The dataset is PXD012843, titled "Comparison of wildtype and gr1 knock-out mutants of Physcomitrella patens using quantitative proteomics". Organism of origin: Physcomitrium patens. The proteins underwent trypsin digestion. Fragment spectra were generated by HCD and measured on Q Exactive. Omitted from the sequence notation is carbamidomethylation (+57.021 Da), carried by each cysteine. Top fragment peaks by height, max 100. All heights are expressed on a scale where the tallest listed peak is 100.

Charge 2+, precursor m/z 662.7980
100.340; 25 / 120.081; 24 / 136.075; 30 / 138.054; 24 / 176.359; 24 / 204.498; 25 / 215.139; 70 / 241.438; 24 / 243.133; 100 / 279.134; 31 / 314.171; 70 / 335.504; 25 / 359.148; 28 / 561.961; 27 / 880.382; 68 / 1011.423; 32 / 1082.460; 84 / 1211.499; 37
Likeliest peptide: LEAMDSATAEMR
Probability correct: 90%
PTMs: none
Molecular formula: C52H89N15O21S2
Precursor mass error: +1.2 ppm
Share of listed intensity explained: 62%
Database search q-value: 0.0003
Fragment matches: y8 (880.38), y9 (1011.42), y10 (1082.46), y11 (1211.50), b2 (243.13), b3 (314.17), a2 (215.14)